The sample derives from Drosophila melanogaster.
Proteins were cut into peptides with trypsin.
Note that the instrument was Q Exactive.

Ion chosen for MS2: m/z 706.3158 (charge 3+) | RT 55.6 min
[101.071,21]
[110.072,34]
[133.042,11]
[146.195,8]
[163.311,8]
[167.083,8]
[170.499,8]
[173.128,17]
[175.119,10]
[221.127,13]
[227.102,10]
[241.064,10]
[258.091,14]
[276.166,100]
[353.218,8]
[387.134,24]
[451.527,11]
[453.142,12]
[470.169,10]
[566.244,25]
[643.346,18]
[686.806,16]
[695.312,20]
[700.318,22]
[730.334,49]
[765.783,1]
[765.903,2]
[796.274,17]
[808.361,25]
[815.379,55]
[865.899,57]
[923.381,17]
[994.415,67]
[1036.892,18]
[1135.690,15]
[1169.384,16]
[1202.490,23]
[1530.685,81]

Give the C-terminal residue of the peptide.
R, arginine.

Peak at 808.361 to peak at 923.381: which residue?
Measured gap 115.020 versus residue mass 115.027: a match to aspartate (D).

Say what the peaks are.
175.12 = y1 +R | 276.17 = y2 +T | 808.36 = y7 | 923.38 = y8 +D | 994.42 = y9 +A | 566.24 = y10(2+) +H | 686.81 = y13(2+) +GLA | 730.33 = y14(2+) +S | 1530.69 = y15 +A | 815.38 = y16(2+) +V | 865.90 = y17(2+) +T | 258.09 = b2 +C(cam)P | 387.13 = b3 +E | 470.17 = b4-H2O | 133.04 = a1 | 700.32 = parent-H2O(3+) | 227.10 = internal PE | 110.07 = Imm-H

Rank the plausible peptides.
1) C(cam)PETVASGLAHADGC(cam)SLDTR (prob. 99%)

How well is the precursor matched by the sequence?
By calculation the m/z is 706.3177, which means an error of -2.7 ppm.

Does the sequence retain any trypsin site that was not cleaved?
The peptide contains none.

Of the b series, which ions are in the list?
b2 and b3.